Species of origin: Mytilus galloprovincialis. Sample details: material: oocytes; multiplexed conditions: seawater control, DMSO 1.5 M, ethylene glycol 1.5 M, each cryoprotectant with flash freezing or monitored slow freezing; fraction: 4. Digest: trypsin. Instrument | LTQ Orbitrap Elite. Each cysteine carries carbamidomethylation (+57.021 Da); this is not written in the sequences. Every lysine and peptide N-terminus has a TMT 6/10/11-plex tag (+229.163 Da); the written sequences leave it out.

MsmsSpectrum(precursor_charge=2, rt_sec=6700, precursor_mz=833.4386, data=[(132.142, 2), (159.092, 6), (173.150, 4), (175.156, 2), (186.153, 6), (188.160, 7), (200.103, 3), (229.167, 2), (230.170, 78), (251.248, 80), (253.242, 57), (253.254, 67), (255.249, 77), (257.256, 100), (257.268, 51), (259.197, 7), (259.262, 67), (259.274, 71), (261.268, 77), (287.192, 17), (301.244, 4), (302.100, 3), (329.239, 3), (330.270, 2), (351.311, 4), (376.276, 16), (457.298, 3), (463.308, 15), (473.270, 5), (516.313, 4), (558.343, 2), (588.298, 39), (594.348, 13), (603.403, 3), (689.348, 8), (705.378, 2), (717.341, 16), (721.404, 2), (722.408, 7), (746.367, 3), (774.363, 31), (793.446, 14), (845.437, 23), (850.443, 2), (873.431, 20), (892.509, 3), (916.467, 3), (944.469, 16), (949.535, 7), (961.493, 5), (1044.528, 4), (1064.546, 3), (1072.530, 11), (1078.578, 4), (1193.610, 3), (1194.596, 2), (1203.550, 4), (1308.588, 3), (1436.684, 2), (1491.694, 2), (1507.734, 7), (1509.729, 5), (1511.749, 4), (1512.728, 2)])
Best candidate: GWDEGVAQMSK (99%)
Modified residues: only the fixed ones
Chemical formula: C67[13C]8H118N16[15N]2O22S
Calculated mass: 1664.8598 Da
Mass error: +1.7 ppm
Cleavages seen: 10 of 10
Source protein: peptidylprolyl isomerase (MGAL_10B090571, A0A8B6EBJ6)
Measured neutral mass: 1664.863 Da
Order not fixed by the main ion series: none
Marked peaks: 159.092 [Imm-W], 230.170 [tag ion], 259.197 [a1], 287.192 [b1], 302.100 [internal DEG], 376.276 [y1], 463.308 [y2], 473.270 [b2], 588.298 [b3], 594.348 [y3], 689.348 [a4], 705.378 [y4-NH3], 717.341 [b4], 722.408 [y4], 746.367 [a5], 774.363 [b5], 793.446 [y5], 845.437 [a6], 873.431 [b6], 892.509 [y6], 944.469 [b7], 949.535 [y7], 1044.528 [a8], 1072.530 [b8], 1078.578 [y8], 1193.610 [y9]
Likely co-fragmented peptide: VQTYEVDLNK/2 at m/z 833.98, with 457.298 [b2], 558.343 [b3], 603.403 [y3], 721.404 [b4], 1064.546 [b7]